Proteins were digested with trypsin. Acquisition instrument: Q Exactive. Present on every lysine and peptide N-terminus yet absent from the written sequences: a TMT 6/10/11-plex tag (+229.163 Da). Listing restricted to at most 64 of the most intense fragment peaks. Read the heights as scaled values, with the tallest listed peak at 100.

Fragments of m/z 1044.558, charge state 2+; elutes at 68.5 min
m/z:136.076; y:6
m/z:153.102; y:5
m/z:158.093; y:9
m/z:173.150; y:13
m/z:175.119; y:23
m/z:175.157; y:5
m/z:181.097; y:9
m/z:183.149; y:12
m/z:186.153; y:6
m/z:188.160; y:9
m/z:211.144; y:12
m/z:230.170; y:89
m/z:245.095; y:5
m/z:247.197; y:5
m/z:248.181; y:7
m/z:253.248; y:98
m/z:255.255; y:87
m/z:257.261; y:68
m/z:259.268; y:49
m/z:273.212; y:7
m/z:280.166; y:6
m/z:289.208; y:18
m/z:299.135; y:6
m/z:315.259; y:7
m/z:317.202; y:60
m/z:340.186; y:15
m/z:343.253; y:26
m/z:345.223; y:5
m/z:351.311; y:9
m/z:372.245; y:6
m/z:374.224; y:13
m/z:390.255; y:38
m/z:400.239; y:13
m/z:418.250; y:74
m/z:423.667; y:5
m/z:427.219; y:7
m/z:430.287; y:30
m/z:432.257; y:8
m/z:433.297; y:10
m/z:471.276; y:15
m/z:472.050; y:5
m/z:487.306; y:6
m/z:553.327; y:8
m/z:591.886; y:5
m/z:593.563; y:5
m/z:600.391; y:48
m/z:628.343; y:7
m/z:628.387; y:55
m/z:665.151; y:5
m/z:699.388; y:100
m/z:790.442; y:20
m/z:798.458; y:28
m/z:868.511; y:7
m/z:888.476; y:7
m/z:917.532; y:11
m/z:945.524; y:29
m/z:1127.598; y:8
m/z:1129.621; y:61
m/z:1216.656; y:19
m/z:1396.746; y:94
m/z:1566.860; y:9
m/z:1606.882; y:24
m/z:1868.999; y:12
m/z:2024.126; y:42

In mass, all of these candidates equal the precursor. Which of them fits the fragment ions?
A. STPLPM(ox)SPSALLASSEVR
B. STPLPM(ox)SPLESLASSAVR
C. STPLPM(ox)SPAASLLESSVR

Select B (STPLPM(ox)SPLESLASSAVR).

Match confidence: 90%
Fragment ions:
158.093  y1-NH3
175.119  y1
230.170  intact tag
289.208  a1
317.202  b1
340.186  internal PLE
345.223  y3
390.255  a2
400.239  b2-H2O
418.250  b2
427.219  internal SPLE
432.257  y4
487.306  a3
600.391  a4
628.387  b4
790.442  y8
1129.621  y11
1216.656  y12
1396.746  y14-CH4SO
1606.882  y16-CH4SO